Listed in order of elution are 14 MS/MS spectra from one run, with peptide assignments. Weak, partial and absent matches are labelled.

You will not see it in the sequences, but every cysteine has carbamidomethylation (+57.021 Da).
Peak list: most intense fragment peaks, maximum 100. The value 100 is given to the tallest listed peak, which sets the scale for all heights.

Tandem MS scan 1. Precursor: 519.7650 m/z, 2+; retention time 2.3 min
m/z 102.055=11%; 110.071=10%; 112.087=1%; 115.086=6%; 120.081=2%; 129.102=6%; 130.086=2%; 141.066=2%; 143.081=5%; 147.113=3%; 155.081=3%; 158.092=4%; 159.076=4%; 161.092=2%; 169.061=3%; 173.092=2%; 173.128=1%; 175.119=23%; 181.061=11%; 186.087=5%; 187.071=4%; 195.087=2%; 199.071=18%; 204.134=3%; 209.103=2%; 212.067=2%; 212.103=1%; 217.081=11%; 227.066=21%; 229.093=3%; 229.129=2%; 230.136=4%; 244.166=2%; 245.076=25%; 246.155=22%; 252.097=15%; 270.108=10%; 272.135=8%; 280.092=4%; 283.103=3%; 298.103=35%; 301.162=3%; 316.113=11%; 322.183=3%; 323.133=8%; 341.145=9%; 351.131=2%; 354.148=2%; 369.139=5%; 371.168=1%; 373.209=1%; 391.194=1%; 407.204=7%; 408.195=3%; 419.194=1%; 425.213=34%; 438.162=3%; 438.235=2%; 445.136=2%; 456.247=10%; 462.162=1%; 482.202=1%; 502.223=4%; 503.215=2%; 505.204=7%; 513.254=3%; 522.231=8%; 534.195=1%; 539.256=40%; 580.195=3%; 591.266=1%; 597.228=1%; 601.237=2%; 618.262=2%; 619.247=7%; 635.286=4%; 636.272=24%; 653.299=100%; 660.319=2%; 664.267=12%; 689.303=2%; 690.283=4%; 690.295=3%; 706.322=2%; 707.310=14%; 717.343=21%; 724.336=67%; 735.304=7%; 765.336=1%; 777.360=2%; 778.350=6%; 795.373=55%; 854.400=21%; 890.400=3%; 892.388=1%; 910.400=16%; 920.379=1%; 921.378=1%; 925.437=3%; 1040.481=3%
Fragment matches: 175.12 = y1; 854.40 = y7; 717.34 = y6; 110.07 = imm H; 158.09 = y1-NH3; 322.18 = b3; 925.44 = y8; 513.25 = y4; 660.32 = y5; 120.08 = imm F; 419.19 = y7-NH3^2; 112.09 = imm R-NH3
Call: LAHGFSNHR (80%)
Precursor neutral mass: 1037.515 Da

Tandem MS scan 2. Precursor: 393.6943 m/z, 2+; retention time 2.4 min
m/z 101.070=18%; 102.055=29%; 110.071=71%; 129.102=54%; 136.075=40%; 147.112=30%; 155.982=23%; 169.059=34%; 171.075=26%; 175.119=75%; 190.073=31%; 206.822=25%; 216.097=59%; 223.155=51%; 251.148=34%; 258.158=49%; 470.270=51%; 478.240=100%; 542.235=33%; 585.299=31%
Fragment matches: no assignments
Call: no reliable match
Precursor neutral mass: 785.374 Da

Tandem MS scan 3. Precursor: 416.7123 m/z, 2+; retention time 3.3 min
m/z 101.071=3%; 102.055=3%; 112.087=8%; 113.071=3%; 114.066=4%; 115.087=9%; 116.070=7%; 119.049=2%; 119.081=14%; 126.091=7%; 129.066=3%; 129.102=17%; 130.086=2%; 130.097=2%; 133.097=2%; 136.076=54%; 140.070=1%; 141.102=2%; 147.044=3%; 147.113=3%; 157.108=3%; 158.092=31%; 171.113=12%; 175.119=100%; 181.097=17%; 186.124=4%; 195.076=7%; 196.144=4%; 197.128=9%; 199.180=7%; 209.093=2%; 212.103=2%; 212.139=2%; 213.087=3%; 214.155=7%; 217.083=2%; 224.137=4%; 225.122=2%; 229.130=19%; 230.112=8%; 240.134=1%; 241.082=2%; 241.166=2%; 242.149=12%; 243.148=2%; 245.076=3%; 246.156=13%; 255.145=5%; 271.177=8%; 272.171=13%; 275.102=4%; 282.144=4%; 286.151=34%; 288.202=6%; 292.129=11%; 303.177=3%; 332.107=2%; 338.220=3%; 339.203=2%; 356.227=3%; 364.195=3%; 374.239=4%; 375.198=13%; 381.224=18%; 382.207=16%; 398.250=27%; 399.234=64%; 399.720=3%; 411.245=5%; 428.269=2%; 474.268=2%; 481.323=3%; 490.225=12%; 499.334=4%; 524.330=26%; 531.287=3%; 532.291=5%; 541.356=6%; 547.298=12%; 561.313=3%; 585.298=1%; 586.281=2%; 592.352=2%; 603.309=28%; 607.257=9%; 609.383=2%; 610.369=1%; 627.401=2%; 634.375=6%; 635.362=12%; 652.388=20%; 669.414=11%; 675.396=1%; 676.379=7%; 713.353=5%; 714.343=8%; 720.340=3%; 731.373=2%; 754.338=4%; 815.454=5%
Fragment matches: 175.12 = y1; 158.09 = y1-NH3; 603.31 = y5; 229.13 = y2-NH3; 375.20 = y3; 246.16 = y2; 490.23 = y4; 112.09 = imm R-NH3; 714.34 = y6-NH3; 230.11 = b2; 713.35 = y6-H2O; 102.06 = imm E; 101.07 = imm Q; 157.11 = y1-H2O; 213.09 = b2-NH3; 212.10 = b2-H2O; 586.28 = y5-NH3; 731.37 = y6; 585.30 = y5-H2O
Call: TQLDEAR (95%)
PTMs: none; Precursor neutral mass: 831.410 Da

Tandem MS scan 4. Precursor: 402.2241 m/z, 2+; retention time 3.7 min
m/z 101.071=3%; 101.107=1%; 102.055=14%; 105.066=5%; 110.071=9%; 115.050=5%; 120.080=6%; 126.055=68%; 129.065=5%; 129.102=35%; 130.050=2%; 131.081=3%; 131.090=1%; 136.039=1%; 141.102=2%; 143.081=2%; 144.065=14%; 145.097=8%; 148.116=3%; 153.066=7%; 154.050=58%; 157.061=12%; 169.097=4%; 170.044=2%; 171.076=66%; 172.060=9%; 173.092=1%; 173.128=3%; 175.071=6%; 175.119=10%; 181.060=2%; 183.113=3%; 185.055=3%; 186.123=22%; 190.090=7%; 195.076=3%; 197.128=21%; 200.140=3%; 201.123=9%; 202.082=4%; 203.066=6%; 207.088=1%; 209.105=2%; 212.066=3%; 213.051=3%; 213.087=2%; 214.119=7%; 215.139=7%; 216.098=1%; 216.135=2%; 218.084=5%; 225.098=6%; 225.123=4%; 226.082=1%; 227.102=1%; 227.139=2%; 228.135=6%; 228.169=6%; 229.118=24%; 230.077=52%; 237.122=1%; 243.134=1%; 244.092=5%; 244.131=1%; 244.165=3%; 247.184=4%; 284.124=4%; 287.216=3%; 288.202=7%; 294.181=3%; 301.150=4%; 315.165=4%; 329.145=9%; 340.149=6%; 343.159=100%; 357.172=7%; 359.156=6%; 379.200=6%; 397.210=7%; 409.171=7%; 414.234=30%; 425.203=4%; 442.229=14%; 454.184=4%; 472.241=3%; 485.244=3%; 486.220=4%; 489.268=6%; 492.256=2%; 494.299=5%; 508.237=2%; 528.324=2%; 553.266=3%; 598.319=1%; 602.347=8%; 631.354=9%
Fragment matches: no assignments
Call: no reliable match
Precursor neutral mass: 802.434 Da

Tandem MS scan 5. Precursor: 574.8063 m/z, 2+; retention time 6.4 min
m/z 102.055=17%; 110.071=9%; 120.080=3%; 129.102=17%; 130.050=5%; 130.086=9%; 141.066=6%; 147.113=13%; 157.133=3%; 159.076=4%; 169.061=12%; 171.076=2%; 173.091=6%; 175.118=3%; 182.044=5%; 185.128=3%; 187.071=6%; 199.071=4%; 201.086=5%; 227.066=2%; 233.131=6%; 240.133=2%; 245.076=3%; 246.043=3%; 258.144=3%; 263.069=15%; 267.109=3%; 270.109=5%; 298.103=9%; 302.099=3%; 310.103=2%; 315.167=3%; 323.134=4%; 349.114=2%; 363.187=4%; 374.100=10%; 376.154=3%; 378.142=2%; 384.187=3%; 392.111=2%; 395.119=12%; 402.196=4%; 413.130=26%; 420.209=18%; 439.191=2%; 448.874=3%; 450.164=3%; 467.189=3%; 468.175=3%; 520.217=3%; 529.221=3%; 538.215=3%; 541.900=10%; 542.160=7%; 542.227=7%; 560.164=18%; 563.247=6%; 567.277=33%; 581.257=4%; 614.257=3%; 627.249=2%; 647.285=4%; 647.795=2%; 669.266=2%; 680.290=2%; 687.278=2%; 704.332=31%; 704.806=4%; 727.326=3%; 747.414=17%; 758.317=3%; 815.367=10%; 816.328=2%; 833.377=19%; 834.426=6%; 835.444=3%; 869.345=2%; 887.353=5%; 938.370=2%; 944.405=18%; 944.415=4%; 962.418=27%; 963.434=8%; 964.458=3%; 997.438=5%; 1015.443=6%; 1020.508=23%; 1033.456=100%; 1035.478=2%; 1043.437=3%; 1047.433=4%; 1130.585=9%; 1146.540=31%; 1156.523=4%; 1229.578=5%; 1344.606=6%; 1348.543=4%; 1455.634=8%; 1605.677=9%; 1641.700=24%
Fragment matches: 1020.51 = y10; 747.41 = y7; 102.06 = imm E; 402.20 = b4; 120.08 = imm F; 384.19 = b4-H2O; 175.12 = y1; 315.17 = b3
Call: KGESPLGSFAR (55%)
Precursor neutral mass: 1147.598 Da

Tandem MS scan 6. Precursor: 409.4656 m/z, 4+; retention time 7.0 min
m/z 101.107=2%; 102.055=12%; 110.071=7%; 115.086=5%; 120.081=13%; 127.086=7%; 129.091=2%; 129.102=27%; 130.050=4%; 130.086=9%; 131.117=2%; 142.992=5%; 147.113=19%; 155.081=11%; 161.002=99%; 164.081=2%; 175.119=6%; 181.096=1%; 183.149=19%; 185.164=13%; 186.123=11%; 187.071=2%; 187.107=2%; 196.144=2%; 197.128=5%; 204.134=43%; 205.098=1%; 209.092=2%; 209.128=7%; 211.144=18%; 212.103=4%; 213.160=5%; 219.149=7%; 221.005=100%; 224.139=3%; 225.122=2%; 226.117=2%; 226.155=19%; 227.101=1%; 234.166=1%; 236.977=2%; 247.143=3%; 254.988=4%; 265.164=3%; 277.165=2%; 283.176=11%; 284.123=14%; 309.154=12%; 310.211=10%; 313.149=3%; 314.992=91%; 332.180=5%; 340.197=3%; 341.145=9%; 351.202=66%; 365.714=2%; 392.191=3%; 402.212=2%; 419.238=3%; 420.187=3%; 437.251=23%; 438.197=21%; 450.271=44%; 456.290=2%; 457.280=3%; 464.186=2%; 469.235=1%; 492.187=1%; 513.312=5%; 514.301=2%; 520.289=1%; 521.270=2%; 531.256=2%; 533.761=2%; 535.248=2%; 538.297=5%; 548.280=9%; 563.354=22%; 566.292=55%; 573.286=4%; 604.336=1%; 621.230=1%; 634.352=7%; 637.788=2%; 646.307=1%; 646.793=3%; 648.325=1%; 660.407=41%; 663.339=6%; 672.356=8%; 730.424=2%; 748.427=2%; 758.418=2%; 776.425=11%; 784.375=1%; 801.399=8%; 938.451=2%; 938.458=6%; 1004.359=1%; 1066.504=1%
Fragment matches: no assignments
Call: no peptide assigned
Precursor neutral mass: 1633.833 Da

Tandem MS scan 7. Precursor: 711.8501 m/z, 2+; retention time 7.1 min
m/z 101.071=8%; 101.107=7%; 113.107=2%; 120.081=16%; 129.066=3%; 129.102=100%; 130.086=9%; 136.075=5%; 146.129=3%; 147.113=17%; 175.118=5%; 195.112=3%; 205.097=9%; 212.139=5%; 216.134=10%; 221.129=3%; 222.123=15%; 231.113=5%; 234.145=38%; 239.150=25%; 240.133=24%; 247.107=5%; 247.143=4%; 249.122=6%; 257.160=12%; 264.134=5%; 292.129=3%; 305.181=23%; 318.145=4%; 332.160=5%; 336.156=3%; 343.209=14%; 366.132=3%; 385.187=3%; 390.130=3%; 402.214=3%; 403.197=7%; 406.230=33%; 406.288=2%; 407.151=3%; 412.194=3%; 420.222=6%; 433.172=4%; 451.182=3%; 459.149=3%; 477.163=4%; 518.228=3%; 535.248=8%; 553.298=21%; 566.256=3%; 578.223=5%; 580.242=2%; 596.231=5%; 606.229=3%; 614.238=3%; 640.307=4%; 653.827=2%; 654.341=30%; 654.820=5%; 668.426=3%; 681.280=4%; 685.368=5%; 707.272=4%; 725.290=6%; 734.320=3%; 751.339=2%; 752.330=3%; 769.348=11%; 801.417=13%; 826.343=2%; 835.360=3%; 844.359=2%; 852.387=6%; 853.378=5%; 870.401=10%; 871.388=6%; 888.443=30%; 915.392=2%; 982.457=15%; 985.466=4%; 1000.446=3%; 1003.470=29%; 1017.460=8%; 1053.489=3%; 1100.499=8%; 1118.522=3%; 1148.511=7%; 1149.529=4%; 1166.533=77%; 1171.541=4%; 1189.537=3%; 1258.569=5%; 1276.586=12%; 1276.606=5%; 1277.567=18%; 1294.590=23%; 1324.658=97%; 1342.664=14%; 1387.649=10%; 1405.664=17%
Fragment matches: 129.10 = y1-H2O; 1166.53 = y10; 234.15 = y2; 406.23 = y4; 888.44 = y8; 654.34 = y6; 1003.47 = y9; 239.15 = b2-H2O; 240.13 = b2-NH3; 1294.59 = y11; 305.18 = y3; 553.30 = y5; 1277.57 = y11-NH3; 147.11 = y1; 120.08 = imm F; 801.42 = y7; 257.16 = b2; 1276.59 = b11; 769.35 = b6; 870.40 = b7; 216.13 = y2-H2O; 130.09 = y1-NH3; 1100.50 = b9-H2O; 1017.46 = b8; 535.25 = b4; 101.07 = imm Q; 101.11 = a1; 1148.51 = y10-H2O; 403.20 = b3-NH3; 852.39 = b7-H2O; 420.22 = b3; 249.12 = int FT; 136.08 = imm Y; 231.11 = int FT-H2O; 264.13 = int QY-CO; 853.38 = b7-NH3; 1258.57 = b11-H2O; 985.47 = y9-H2O; 1171.54 = b10-H2O; 318.15 = int SFT-H2O; 402.21 = b3-H2O; 752.33 = b6-NH3; 292.13 = int QY; 1118.52 = b9; 518.23 = b4-NH3; 451.18 = int DSFT; 1000.45 = b8-NH3; 1189.54 = b10; 336.16 = int SFT; 221.13 = int FT-CO; 751.34 = b6-H2O
Call: KQYDSFTFTASK (99%)
PTMs: none; Precursor neutral mass: 1421.686 Da

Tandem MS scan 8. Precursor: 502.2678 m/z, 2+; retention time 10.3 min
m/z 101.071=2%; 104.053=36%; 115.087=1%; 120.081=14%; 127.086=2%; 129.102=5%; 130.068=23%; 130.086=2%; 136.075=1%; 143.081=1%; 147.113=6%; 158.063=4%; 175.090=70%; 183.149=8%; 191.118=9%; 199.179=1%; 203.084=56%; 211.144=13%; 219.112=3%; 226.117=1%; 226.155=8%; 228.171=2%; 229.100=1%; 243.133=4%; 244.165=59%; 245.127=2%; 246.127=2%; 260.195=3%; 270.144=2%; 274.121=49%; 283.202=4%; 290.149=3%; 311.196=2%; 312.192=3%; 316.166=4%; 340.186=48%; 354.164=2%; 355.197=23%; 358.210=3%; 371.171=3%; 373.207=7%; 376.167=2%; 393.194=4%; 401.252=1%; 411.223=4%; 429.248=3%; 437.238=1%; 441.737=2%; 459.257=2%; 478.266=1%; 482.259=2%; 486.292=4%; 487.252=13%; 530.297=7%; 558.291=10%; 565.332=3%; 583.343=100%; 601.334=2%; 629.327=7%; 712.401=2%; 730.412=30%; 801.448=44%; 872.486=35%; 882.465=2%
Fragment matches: 583.34 = y5; 175.09 = a2; 244.17 = y2; 203.08 = b2; 274.12 = b3; 340.19 = int PLE; 801.45 = y7; 104.05 = imm M; 872.49 = y8; 730.41 = y6; 355.20 = y3-H2O; 120.08 = imm F; 211.14 = int PL; 487.25 = int FPLE; 191.12 = int AF-CO; 183.15 = int PL-CO; 226.16 = y2-H2O; 373.21 = y3; 147.11 = y1; 129.10 = y1-H2O; 486.29 = y4; 243.13 = int LE; 316.17 = int AFP; 565.33 = y5-H2O; 219.11 = int AF; 429.25 = int AFPL; 290.15 = int AAF; 358.21 = int FPL; 245.13 = int FP; 712.40 = y6-H2O; 130.09 = y1-NH3; 246.13 = a3; 115.09 = int AA-CO; 437.24 = int PLEP; 143.08 = int AA
Call: MAAFPLEPK (99%)
PTMs: none; Precursor neutral mass: 1002.521 Da

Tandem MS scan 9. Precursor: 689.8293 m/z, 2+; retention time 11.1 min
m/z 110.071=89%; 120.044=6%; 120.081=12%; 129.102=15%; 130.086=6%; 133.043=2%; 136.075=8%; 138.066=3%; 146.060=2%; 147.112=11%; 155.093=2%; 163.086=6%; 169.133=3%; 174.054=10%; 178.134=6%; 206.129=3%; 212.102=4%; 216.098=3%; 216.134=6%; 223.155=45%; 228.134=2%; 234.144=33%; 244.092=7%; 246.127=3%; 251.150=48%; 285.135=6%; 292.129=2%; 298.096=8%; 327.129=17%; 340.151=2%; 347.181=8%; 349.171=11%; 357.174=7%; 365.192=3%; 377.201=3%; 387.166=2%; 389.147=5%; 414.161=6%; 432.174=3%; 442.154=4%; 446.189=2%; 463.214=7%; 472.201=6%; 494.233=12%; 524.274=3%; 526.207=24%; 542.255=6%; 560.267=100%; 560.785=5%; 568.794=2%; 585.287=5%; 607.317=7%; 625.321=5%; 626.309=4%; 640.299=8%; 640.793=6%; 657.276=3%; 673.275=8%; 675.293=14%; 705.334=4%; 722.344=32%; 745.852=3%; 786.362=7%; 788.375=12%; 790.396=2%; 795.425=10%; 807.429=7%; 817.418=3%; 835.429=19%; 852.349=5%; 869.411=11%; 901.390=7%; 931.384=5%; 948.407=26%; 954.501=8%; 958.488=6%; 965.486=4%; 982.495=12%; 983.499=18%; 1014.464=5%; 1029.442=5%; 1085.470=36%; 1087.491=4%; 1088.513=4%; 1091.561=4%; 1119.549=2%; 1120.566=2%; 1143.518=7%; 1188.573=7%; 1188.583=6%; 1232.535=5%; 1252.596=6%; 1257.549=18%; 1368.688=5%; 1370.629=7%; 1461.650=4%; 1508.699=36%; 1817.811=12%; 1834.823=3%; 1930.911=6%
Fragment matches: no assignments
Call: unknown
Precursor neutral mass: 1377.644 Da

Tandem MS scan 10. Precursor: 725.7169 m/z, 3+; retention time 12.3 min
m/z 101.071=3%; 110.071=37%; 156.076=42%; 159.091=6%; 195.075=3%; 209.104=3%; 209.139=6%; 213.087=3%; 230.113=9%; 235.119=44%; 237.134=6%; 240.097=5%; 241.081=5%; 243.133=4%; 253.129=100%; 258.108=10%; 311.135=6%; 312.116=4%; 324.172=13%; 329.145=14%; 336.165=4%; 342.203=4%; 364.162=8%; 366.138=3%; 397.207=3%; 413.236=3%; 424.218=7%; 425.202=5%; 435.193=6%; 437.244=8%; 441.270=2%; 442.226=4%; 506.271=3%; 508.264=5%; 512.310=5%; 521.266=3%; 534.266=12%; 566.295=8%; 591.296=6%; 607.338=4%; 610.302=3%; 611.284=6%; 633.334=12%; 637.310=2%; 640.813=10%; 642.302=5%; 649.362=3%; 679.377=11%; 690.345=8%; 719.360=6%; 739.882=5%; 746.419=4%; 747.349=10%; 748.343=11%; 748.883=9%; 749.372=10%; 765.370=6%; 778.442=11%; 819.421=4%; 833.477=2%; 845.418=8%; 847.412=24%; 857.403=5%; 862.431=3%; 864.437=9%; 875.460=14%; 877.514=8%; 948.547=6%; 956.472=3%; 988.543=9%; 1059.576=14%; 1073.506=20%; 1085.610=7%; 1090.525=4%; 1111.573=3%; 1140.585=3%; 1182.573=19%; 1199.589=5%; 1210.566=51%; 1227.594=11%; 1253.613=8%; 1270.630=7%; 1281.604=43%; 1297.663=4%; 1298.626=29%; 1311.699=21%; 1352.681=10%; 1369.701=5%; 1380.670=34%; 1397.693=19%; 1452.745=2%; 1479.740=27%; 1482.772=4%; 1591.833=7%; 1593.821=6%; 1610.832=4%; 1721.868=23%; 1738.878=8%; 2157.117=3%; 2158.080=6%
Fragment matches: no assignments
Call: no confident match
Precursor neutral mass: 2174.129 Da

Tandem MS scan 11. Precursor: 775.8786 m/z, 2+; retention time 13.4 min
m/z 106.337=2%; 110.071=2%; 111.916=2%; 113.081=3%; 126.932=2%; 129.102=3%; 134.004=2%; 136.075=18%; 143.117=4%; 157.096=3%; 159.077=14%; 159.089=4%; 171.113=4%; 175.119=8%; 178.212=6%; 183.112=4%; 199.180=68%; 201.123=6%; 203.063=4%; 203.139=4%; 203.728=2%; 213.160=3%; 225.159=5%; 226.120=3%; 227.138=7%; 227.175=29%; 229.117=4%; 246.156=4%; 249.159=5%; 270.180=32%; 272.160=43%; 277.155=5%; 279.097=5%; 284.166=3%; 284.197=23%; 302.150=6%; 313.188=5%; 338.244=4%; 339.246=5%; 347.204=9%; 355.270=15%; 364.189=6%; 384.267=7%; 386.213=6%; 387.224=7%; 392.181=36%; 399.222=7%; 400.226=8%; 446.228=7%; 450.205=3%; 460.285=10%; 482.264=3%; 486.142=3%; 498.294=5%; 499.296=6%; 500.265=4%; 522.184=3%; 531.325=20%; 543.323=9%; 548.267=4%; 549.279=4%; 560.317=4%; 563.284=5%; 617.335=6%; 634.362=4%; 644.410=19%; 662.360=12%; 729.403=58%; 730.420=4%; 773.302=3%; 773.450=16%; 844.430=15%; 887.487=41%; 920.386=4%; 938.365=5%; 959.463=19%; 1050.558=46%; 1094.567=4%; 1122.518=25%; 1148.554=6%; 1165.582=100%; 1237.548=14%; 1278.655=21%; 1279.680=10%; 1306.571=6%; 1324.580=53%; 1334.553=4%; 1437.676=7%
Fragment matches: no assignments
Call: unidentified
Precursor neutral mass: 1549.743 Da

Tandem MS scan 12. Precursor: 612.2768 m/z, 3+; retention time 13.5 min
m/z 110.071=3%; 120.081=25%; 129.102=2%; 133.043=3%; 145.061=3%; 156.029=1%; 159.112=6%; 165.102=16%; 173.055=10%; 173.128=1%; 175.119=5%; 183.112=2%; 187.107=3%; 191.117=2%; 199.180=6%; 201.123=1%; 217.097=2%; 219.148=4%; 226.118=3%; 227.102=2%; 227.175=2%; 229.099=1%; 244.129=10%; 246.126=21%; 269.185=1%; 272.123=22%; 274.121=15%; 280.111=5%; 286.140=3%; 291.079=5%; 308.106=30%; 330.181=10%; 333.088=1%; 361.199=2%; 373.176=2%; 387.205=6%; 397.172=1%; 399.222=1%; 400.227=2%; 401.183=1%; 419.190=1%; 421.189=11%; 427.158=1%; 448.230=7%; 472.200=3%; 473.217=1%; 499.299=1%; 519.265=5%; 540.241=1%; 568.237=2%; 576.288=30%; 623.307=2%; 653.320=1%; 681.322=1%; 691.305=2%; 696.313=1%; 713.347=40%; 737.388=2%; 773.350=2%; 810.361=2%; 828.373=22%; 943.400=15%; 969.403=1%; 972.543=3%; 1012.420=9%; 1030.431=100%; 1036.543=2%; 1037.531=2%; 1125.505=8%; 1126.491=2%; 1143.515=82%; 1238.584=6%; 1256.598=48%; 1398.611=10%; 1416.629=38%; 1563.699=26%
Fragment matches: 1030.43 = y9; 1143.52 = y10; 1256.60 = y11; 713.35 = y6; 1416.63 = y12; 308.11 = int FC; 576.29 = y5; 1563.70 = y13; 120.08 = imm F; 272.12 = b3; 828.37 = y7; 246.13 = int CL-CO; 943.40 = y8; 274.12 = int CL; 421.19 = int FCL; 1398.61 = y12-H2O; 244.13 = a3; 173.06 = b2; 1012.42 = y9-H2O; 1125.51 = y10-H2O; 448.23 = y3; 199.18 = int LL-CO; 387.21 = int CLL; 1238.58 = y11-H2O; 175.12 = y1; 519.27 = y4; 280.11 = int FC-CO; 472.20 = y8^2; 133.04 = imm C(cam); 145.06 = a2; 110.07 = imm H; 361.20 = y2; 773.35 = y13-H2O^2; 227.18 = int LL; 810.36 = y7-H2O; 183.11 = int LS-H2O; 1126.49 = y10-NH3; 401.18 = b4-H2O; 696.31 = y6-NH3; 201.12 = int LS; 419.19 = b4; 173.13 = int LS-CO
Call: DGVFCLLSDDHGASWR (99%)
PTMs: only the fixed ones; Precursor neutral mass: 1833.809 Da

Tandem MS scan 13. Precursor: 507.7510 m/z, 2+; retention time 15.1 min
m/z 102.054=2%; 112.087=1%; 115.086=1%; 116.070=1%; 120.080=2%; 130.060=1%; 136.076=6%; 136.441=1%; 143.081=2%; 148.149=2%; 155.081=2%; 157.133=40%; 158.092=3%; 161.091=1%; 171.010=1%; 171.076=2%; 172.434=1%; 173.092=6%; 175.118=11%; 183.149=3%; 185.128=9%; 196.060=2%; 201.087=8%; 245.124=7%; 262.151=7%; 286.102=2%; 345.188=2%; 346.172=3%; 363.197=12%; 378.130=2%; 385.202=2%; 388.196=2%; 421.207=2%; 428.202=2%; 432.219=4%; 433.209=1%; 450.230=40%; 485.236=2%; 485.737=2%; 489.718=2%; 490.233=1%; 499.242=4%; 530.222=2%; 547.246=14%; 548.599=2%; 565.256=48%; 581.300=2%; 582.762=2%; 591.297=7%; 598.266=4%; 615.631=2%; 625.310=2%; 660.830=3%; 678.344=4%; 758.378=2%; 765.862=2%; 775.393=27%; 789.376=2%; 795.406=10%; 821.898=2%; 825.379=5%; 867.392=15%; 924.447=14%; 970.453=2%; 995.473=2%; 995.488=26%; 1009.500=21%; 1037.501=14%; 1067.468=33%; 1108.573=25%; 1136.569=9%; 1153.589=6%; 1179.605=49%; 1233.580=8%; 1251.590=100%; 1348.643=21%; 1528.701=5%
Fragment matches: no assignments
Call: no reliable match
Precursor neutral mass: 1013.487 Da

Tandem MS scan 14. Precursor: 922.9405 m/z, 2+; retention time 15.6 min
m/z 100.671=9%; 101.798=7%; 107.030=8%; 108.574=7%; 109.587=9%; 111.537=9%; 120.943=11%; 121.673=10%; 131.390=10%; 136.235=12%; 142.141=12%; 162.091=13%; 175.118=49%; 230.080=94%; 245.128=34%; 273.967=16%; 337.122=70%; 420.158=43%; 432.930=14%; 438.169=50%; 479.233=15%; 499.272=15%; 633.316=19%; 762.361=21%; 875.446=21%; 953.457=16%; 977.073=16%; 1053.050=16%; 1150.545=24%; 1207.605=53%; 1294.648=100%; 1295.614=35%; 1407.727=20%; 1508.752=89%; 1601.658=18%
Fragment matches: no assignments
Call: no peptide assigned
Precursor neutral mass: 1843.866 Da

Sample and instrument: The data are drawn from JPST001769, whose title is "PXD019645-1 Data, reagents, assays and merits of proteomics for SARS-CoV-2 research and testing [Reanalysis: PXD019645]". enzyme=trypsin. Which instrument? Orbitrap Fusion Lumos.